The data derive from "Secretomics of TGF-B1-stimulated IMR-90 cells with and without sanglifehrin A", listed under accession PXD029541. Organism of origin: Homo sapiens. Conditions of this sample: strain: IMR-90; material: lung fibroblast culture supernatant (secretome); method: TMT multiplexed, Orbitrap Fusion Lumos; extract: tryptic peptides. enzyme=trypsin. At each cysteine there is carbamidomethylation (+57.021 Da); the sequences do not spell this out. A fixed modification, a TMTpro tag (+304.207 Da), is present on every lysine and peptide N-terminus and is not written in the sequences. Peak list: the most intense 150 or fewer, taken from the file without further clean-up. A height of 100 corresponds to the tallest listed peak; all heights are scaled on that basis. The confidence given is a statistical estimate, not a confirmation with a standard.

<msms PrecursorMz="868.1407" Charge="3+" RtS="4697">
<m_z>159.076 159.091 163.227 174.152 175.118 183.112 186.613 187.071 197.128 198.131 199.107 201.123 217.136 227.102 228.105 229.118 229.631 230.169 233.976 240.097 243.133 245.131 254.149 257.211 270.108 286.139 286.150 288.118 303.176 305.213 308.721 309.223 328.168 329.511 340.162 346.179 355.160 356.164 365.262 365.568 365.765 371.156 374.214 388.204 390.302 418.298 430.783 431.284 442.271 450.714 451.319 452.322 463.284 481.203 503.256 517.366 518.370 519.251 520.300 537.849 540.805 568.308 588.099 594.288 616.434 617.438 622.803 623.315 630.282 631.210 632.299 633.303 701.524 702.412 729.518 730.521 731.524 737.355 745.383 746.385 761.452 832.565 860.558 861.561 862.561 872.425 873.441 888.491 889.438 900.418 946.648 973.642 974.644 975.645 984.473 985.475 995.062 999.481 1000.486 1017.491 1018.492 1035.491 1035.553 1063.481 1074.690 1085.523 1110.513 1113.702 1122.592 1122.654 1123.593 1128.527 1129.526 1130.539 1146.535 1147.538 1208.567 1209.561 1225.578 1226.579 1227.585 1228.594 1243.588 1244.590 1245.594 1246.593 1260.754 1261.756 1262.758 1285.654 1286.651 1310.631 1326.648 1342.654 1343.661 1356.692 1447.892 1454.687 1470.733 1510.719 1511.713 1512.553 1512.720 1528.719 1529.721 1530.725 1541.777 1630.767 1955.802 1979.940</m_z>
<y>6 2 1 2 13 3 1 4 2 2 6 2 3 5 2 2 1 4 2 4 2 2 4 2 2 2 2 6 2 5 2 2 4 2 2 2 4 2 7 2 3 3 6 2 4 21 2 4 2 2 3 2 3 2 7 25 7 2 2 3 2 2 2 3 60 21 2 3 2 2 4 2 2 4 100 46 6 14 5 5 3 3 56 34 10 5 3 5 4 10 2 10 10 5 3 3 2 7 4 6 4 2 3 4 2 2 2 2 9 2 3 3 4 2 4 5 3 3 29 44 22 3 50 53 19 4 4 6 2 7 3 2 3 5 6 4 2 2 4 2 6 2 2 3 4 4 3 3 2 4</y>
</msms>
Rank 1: IVVLMLTGEVP[+15.9949]EQQLEEAQR
Assignment confidence: 0.99
PTMs: oxidation on P11; Molecular formula: C107[13C]7H193N27[15N]2O37S; Theoretical neutral mass: 2601.4008 Da; Precursor mass error: -0.2 ppm; Protein: Collagen alpha-3(VI) chain (COL6A3, P12111); Location: 2738-2757; Residues the ladder does not order: G8-E9, P11-Q13
Assignments: 159.08 [internal-TG]; 175.12 [y1]; 187.07 [internal-GE]; 201.12 [internal-EV-28]; 217.14 [internal-LM-28]; 229.12 [internal-EV]; 243.13 [internal-LE]; 245.13 [internal-LM]; 270.11 [internal-TGE-18]; 286.14 [internal-GEV]; 286.15 [y2-17]; 288.12 [internal-TGE]; 303.18 [y2]; 305.21 [whole tag]; 328.17 [internal-MLT-18]; 346.18 [internal-MLT]; 371.16 [internal-P[+15.9949]EQ]; 374.21 [y3]; 390.30 [a1]; 418.30 [b1]; 503.26 [y4]; 517.37 [b2]; 518.37 [b2 iso1]; 616.43 [b3]; 617.44 [b3 iso1]; 632.30 [y5]; 633.30 [y5 iso1]; 701.52 [a4]; 729.52 [b4]; 730.52 [b4 iso1]; 731.52 [b4 iso2]; 745.38 [y6]; 832.57 [a5]; 860.56 [b5]; 861.56 [b5 iso1]; 862.56 [b5 iso2]; 873.44 [y7]; 973.64 [b6]; 974.64 [b6 iso1]; 975.65 [b6 iso2]; 984.47 [y8-17]; 985.48 [y8-17 iso1]; 1074.69 [b7]; 1113.70 [b8-18]; 1225.58 [y10-18]; 1226.58 [y10-18 iso1]; 1227.59 [y10-18 iso2]; 1228.59 [y10-18 iso3]; 1243.59 [y10]; 1244.59 [y10 iso1]; 1245.59 [y10 iso2]; 1246.59 [y10 iso3]; 1260.75 [b9]; 1261.76 [b9 iso1]; 1262.76 [b9 iso2]; 1342.65 [y11]; 1343.66 [y11 iso1]; 1510.72 [y13-18]; 1528.72 [y13]; 1529.72 [y13 iso1]; 1530.73 [y13 iso2]